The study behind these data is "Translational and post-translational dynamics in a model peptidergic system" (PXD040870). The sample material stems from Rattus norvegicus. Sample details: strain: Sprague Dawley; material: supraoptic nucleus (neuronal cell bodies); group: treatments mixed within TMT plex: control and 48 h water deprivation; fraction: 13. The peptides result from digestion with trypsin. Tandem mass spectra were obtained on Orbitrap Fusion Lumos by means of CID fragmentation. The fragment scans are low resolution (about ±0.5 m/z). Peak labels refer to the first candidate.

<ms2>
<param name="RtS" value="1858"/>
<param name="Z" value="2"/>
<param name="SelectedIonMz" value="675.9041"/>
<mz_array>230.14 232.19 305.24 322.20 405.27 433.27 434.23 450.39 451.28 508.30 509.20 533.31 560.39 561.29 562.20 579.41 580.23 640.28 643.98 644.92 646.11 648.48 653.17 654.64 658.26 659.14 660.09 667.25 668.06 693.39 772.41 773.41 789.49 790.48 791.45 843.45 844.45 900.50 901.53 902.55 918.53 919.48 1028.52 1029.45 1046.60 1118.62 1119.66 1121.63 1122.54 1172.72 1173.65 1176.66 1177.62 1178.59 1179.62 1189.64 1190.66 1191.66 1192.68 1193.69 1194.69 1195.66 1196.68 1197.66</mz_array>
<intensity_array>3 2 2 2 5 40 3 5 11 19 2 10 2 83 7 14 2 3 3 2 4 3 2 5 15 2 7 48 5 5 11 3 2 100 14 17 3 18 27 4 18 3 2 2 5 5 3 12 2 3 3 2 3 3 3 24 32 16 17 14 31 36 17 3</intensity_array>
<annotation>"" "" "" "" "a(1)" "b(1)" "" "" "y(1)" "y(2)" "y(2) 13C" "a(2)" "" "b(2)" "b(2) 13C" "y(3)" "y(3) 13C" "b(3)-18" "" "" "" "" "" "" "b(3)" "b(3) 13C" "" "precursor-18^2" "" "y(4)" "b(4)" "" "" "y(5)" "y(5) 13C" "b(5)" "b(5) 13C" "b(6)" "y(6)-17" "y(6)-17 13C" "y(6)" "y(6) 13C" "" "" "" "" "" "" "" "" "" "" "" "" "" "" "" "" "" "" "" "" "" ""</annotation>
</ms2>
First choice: (tmtpro)-QQPNAGK(tmtpro) 99%
Calculated monoisotopic mass: 1349.7912 Da
Bond coverage: 6 of 6
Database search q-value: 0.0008
Taxon: Rattus norvegicus
Precursor neutral mass: 1349.794 Da